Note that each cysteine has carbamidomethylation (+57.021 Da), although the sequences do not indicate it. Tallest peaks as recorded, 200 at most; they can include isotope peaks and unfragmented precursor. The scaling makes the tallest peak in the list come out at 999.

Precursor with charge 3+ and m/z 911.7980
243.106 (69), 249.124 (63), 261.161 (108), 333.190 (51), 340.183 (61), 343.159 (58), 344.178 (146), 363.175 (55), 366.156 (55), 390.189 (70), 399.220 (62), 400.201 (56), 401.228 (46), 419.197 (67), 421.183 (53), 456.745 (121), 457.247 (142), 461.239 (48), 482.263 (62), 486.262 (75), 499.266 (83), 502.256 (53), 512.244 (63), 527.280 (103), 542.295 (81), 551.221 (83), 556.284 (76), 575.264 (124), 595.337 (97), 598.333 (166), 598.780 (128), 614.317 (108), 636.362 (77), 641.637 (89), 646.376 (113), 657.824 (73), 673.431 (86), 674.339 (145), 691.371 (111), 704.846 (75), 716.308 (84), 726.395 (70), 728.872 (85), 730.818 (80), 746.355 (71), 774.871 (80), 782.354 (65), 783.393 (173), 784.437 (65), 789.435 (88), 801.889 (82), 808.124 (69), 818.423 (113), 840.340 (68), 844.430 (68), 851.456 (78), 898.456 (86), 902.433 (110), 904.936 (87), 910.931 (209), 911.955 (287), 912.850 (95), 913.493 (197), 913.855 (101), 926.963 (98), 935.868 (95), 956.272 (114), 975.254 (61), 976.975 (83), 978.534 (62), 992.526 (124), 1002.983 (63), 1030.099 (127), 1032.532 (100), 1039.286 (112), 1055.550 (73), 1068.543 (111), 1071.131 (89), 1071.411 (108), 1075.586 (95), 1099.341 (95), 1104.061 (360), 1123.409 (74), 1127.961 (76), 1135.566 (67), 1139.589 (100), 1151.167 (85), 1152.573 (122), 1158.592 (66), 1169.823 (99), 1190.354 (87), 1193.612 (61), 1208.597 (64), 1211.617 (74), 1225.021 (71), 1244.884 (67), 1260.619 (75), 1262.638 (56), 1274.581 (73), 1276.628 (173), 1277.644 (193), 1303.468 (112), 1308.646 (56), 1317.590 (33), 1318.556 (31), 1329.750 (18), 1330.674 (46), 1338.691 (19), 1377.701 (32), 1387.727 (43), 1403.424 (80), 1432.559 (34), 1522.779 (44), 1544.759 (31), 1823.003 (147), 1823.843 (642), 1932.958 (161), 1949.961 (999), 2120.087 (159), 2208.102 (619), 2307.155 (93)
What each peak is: 1068.543 [y10], 1139.589 [y11], 1276.628 [y12], 1522.779 [y14], 818.423 [y15^2+], 898.456 [y16^2+], 926.963 [y17^2+], 1949.961 [y18], 2120.087 [y20], 1104.061 [y21^2+], 527.280 [b5], 614.317 [b6], 784.437 [b8], 1211.617 [b12], 1932.958 [y18-NH3], 1208.597 [y23-H2O^2+], 1193.612 [b12-H2O], 1055.550 [b21-NH3^2+], 1152.573 [b23-NH3^2+], 674.339 [internal PGCIFV]
Suggested sequence: ALDQVSGIPGCIFVHASGFIGGHHTR
Match confidence: 90%
Chemical formula: C121H185N37O34S
Calculated monoisotopic mass: 2732.3605 Da
Precursor mass error: +4.3 ppm
Intensity explained: 25%
Backbone bonds with an ion: 10 of 25
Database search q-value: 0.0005
Residues the ladder does not order: A1-V5, G7-I8, F13-V14, S17-R26

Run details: Sample organism: Mus musculus. Sample details: material: sperm from caudal epididymis; time: 8 weeks old; multiplexed genotypes: Tmem232 knockout and wild type. The proteins were cleaved with trypsin. Instrument used: timsTOF Pro. The software merged each recognised isotope cluster into one peak at charge 1.